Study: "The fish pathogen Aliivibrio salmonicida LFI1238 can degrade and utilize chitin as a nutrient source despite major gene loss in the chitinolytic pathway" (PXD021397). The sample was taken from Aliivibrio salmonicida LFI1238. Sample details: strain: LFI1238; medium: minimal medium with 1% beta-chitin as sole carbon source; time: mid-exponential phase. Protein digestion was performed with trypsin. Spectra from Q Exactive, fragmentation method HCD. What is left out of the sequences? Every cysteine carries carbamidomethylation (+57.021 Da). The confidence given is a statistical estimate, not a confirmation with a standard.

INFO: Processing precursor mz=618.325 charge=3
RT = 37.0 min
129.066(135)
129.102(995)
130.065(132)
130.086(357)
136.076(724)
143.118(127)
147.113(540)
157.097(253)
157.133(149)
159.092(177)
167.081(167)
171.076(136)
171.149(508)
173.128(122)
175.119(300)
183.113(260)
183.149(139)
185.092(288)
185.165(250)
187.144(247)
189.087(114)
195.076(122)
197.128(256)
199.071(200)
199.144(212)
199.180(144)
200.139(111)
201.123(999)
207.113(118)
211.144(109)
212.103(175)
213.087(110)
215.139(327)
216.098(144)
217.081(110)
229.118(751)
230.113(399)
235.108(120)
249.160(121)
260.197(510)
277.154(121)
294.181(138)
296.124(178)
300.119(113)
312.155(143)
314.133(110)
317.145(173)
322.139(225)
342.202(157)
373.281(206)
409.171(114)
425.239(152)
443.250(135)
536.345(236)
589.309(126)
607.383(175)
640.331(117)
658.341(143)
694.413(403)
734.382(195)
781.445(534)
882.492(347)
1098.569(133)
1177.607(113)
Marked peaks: y1 147.113, y2 260.197, y3 373.281, y3++ 187.144, y4 536.345, y5 607.383, y6 694.413, y7 781.445, y8 882.492, y10 1098.569, b2 229.118, b3 342.202, b4 443.250, b6 658.341, y1-H2O 129.102, y1-NH3 130.086, y11-H2O 1177.607, y11-H2O++ 589.309, b4-H2O 425.239, b6-H2O 640.331, a2 201.123, internal-SP-CO 157.097, internal-SP-H2O 167.081, internal-TS-H2O 171.076, internal-SP 185.092, internal-TS 189.087, internal-IT-H2O 197.128, internal-SE-H2O 199.071, internal-AY-CO 207.113, internal-TQ-H2O 212.103, internal-IT 215.139, internal-QS 216.098, internal-SE 217.081, internal-TQ 230.113, internal-AY 235.108, internal-YI-CO 249.160, internal-YI 277.154, internal-PSE-H2O 296.124, internal-PSE 314.133, internal-TQS 317.145, internal-SAY 322.139, internal-SSAY 409.171, Imm-Y 136.076
ID: LDITQSPSETSSAYILK - 99%
PTMs: none
Chemical formula: C81H133N19O30
Calculated mass: 1851.9466 Da
Source protein: Penicillin-binding protein activator LpoA (lpoA, B6ELI5)
Protein's organism: Aliivibrio salmonicida
Precursor neutral mass: 1851.953 Da